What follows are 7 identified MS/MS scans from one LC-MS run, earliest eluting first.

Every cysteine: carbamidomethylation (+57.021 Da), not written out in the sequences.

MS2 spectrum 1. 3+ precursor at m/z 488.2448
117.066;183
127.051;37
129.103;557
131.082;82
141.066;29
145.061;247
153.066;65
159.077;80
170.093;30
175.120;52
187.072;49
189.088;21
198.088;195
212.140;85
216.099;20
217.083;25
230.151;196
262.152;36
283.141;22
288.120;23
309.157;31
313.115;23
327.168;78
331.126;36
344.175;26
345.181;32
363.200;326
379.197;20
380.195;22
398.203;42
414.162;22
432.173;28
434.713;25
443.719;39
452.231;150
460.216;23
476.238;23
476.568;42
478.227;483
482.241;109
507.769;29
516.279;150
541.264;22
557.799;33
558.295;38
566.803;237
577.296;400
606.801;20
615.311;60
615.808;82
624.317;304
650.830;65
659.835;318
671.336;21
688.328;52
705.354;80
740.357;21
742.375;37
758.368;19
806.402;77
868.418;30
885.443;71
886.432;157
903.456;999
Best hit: GSADTKPTQVDTSR
Posterior probability: 99%
Chemical formula: C58H99N19O25
Calculated monoisotopic mass: 1461.7059 Da
From protein: Leucine-rich repeat neuronal protein 1 (LRRN1, Q6UXK5)
Peak assignments:
117.066  a2
127.051  b2-H2O
131.082  internal SA-CO
141.066  internal SA-H2O
145.061  b2
159.077  internal SA
175.120  y1
187.072  internal AD
189.088  internal TS
198.088  b3-H2O
212.140  internal TK-H2O
216.099  b3
217.083  internal DT
230.151  internal TK
262.152  y2
288.120  internal ADT
309.157  internal PTQ-H2O
313.115  b4-H2O
327.168  internal PTQ
331.126  b4
344.175  y6-H2O^2+
345.181  internal DTK
363.200  y3
414.162  b5-H2O
432.173  b5
434.713  b9-H2O^2+
443.719  b9^2+
452.231  y8^2+
460.216  y4-H2O
478.227  y4
482.241  precursor-H2O^3+
507.769  y9-NH3^2+
516.279  y9^2+
541.264  internal PTQVD
557.799  y10-H2O^2+
558.295  y10-NH3^2+
566.803  y10^2+
577.296  y5
615.311  y11-H2O^2+
615.808  y11-NH3^2+
624.317  y11^2+
650.830  y12-H2O^2+
659.835  y12^2+
688.328  y6-NH3
705.354  y6
740.357  b8-H2O
758.368  b8
806.402  y7
868.418  b9-H2O
885.443  y8-H2O
886.432  b9
903.456  y8

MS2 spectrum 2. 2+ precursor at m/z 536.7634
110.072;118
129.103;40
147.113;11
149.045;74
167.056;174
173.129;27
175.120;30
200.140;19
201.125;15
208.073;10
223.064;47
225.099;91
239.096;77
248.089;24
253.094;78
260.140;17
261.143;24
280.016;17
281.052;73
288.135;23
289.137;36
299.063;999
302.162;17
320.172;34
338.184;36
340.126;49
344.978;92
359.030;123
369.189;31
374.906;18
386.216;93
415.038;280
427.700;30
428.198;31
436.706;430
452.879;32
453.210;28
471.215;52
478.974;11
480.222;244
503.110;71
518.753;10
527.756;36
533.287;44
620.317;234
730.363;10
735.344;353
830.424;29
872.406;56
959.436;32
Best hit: ISHDSFPNR
Posterior probability: 99%
Chemical formula: C46H69N15O15
Calculated monoisotopic mass: 1071.5098 Da
From protein: Leucine-rich repeat neuronal protein 1 (LRRN1, Q6UXK5)
Peak assignments:
110.072  imm. H
173.129  a2
175.120  y1
201.125  b2
225.099  internal SH
253.094  internal HD
320.172  b3-H2O
338.184  b3
340.126  internal SHD
369.189  y3-NH3
386.216  y3
427.700  y7-H2O^2+
428.198  y7-H2O^2+ M+1
436.706  y7^2+
453.210  b4
471.215  y8-H2O^2+
480.222  y8^2+
527.756  precursor-H2O^2+
533.287  y4
620.317  y5
735.344  y6
872.406  y7
959.436  y8

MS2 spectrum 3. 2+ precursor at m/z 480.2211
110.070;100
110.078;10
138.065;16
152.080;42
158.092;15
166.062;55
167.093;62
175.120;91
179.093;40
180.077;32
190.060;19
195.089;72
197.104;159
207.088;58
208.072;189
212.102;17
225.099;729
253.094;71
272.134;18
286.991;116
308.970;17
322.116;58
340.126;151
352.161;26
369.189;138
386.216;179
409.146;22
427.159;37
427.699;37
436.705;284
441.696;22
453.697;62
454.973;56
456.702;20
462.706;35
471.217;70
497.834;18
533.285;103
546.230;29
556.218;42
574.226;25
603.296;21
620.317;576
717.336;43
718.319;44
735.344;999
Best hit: SHDSFPNR
Posterior probability: 99%
Chemical formula: C40H58N14O14
Calculated monoisotopic mass: 958.4257 Da
From protein: Leucine-rich repeat neuronal protein 1 (LRRN1, Q6UXK5)
Peak assignments:
110.070  imm. H
158.092  y1-NH3
175.120  y1
197.104  a2
207.088  b2-H2O
212.102  internal PN
225.099  b2
253.094  internal HD
272.134  y2-NH3
322.116  b3-H2O
340.126  b3
369.189  y3-NH3
386.216  y3
409.146  b4-H2O
427.159  b4
427.699  y7-H2O^2+
436.705  y7^2+
471.217  precursor-H2O^2+
533.285  y4
546.230  a5
556.218  b5-H2O
574.226  b5
603.296  y5-NH3
620.317  y5
717.336  y6-H2O
718.319  y6-NH3
735.344  y6

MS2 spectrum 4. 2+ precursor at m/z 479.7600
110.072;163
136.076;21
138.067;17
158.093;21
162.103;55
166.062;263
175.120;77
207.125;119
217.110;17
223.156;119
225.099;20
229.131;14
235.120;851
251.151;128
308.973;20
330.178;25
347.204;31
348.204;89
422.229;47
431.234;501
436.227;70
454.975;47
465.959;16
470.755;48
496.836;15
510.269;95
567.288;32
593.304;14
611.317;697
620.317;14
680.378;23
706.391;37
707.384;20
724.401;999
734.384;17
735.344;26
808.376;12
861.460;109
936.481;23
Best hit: PHITYTAR
Posterior probability: 99%
Chemical formula: C43H67N13O12
Calculated monoisotopic mass: 957.5032 Da
From protein: Leucine-rich repeat neuronal protein 1 (LRRN1, Q6UXK5)
Peak assignments:
110.072  imm. H
136.076  imm. Y
158.093  y1-NH3
175.120  y1
207.125  a2
217.110  b2-H2O
223.156  internal HI-CO
229.131  y2-NH3
235.120  b2
251.151  internal HI
330.178  y3-NH3
347.204  y3
348.204  b3
422.229  y7-H2O^2+
431.234  y7^2+
470.755  precursor-H2O^2+
510.269  y4
593.304  y5-H2O
611.317  y5
706.391  y6-H2O
724.401  y6
861.460  y7

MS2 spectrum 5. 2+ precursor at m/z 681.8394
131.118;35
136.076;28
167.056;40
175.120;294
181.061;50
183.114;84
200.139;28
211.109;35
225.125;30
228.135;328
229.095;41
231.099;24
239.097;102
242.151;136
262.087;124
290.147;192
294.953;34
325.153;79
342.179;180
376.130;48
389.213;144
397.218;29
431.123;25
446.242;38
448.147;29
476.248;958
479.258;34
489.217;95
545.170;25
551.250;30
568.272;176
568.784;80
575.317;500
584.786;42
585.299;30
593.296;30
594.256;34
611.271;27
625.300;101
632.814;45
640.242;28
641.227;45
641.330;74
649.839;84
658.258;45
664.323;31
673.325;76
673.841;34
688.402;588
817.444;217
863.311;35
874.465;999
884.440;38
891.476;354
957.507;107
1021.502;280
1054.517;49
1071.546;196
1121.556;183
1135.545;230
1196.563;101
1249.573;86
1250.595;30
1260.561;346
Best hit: INNM[+15.9949]GELVSVDR
Posterior probability: 99%
Chemical formula: C55H95N17O21S
Calculated monoisotopic mass: 1361.6609 Da
From protein: Leucine-rich repeat neuronal protein 1 (LRRN1, Q6UXK5)
Peak assignments:
175.120  y1
200.139  a2
211.109  b2-NH3
228.135  b2
229.095  internal NN
262.087  internal NM[+15.9949]
290.147  y2
325.153  b3-NH3
342.179  b3
376.130  internal NNM[+15.9949]
389.213  y3
476.248  y4
489.217  b4
568.272  y10^2+
575.317  y5
593.296  y11-CH4SO^2+
625.300  y11^2+
649.839  precursor-CH4SO^2+
658.258  b6-NH3
673.325  precursor-NH3^2+
688.402  y6
817.444  y7
874.465  y8
957.507  y9-CH4SO
1021.502  y9
1071.546  y10-CH4SO
1135.545  y10

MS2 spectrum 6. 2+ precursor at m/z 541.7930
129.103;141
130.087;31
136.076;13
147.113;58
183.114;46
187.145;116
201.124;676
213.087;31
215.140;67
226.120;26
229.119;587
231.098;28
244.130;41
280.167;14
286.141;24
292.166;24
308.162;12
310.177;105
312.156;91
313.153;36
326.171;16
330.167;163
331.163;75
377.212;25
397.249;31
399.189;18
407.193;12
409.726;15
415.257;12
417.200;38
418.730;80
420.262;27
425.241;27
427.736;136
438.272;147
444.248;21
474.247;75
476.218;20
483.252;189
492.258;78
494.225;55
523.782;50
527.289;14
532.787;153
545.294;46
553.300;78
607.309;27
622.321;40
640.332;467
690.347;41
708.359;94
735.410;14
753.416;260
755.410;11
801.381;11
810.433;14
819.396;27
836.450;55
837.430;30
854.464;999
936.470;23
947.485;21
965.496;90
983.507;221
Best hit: VETLSDKYK
Posterior probability: 99%
Chemical formula: C48H79N11O17
Calculated monoisotopic mass: 1081.5655 Da
From protein: Leucine-rich repeat neuronal protein 1 (LRRN1, Q6UXK5)
Peak assignments:
129.103  y1-H2O
130.087  y1-NH3
136.076  imm. Y
147.113  y1
187.145  internal TL-CO
201.124  a2
213.087  internal ET-H2O
215.140  internal TL
229.119  b2
231.098  internal ET
244.130  internal DK
292.166  y2-H2O
310.177  y2
312.156  b3-H2O
313.153  internal SDK-H2O
330.167  b3
331.163  internal SDK
377.212  y6^2+
407.193  internal DKY
417.200  internal TLSD
418.730  y7-H2O^2+
420.262  y3-H2O
425.241  b4-H2O
427.736  y7^2+
438.272  y3
444.248  internal LSDK
483.252  y8-H2O^2+
492.258  y8^2+
494.225  internal SDKY
532.787  precursor-H2O^2+
553.300  y4
622.321  y5-H2O
640.332  y5
735.410  y6-H2O
753.416  y6
836.450  y7-H2O
837.430  y7-NH3
854.464  y7
936.470  b8
965.496  y8-H2O
983.507  y8

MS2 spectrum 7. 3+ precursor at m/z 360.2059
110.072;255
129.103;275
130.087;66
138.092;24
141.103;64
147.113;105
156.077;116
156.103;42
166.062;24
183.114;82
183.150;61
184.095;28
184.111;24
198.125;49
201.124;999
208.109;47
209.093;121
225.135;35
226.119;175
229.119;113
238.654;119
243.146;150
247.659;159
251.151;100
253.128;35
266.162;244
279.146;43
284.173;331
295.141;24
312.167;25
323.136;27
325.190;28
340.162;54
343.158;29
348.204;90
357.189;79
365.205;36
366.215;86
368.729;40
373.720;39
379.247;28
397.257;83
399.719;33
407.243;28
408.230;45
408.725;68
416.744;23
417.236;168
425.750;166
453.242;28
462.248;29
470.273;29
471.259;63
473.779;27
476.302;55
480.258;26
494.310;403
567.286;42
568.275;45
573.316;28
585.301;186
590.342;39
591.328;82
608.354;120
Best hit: DLNKNPIHK
Posterior probability: 99%
Chemical formula: C47H79N15O14
Calculated monoisotopic mass: 1077.5931 Da
From protein: Leucine-rich repeat neuronal protein 1 (LRRN1, Q6UXK5)
Peak assignments:
110.072  imm. H
129.103  y1-H2O
130.087  y1-NH3
147.113  y1
201.124  a2
229.119  b2
243.146  internal NK
247.659  y4^2+
251.151  internal IH
266.162  y2-H2O
284.173  y2
325.190  internal NPI
348.204  internal PIH
357.189  internal NKN
368.729  y6^2+
379.247  y3-H2O
397.257  y3
417.236  y7-NH3^2+
425.750  y7^2+
462.248  internal NPIH
470.273  internal LNKN
471.259  b4
473.779  y8-NH3^2+
476.302  y4-H2O
494.310  y4
567.286  b5-H2O
568.275  b5-NH3
585.301  b5
591.328  y5-NH3
608.354  y5

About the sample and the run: The origin of the sample is Homo sapiens. For these spectra the fragmentation method was HCD.